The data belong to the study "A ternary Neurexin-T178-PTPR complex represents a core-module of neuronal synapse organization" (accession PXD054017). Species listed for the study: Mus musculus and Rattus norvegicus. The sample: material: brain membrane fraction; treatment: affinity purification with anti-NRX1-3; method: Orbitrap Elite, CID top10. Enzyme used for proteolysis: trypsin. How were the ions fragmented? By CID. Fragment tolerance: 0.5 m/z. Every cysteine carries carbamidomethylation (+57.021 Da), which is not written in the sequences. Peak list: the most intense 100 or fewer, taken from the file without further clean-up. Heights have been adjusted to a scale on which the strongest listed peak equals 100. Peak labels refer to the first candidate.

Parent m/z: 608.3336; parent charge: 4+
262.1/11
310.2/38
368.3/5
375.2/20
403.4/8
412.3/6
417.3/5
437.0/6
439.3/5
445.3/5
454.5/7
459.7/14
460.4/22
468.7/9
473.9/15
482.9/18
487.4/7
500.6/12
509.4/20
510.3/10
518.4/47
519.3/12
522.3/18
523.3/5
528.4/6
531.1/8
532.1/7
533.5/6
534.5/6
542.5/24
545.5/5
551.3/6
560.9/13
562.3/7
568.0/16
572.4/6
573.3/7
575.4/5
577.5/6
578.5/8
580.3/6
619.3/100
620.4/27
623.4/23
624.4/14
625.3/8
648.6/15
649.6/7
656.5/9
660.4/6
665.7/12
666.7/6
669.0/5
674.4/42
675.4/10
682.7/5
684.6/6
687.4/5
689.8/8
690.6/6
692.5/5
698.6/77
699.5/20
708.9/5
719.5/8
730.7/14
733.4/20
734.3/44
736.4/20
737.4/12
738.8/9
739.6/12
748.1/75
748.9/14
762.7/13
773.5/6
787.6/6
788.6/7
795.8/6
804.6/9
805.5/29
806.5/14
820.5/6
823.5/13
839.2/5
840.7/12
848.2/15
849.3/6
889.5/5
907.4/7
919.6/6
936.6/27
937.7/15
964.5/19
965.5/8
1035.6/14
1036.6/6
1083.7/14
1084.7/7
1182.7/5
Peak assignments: 262.1 -> y2 | 310.2 -> y5 2+ | 375.2 -> y3 | 439.3 -> b5 | 482.9 -> y9 2+ | 518.4 -> y10 2+ | 522.3 -> y4 | 523.3 -> y4 iso1 | 568.0 -> y11 2+ | 619.3 -> y5 | 620.4 -> y5 iso1 | 623.4 -> b7 | 674.4 -> y13 2+ | 698.6 -> b14 2+ | 719.5 -> b8-NH3 | 733.4 -> y6 | 734.3 -> b15 2+ | 736.4 -> b8 | 737.4 -> b8 iso1 | 748.1 -> y14 2+ | 762.7 -> b16 2+ | 804.6 -> y15 2+ | 820.5 -> y7 | 823.5 -> b9 | 840.7 -> b18-H2O 2+ | 848.2 -> y16 2+ | 889.5 -> y8-H2O | 907.4 -> y8 | 919.6 -> b10-NH3 | 936.6 -> b10 | 937.7 -> b10 iso1 | 964.5 -> y9 | 965.5 -> y9 iso1 | 1035.6 -> y10 | 1036.6 -> y10 iso1 | 1083.7 -> b11 | 1084.7 -> b11 iso1 | 1182.7 -> b12
Putative peptide: GPNGLAILSLFVNVAGSSNPFLSR
Match confidence: 0.99
Not ruled out: none in contention
Modified residues: none
Chemical formula: C110H176N30O32
Intensity explained: 59%
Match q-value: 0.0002
Observed mass: 2429.305 Da
Order taken from the database: G1-L5, A6-I7, S23-R24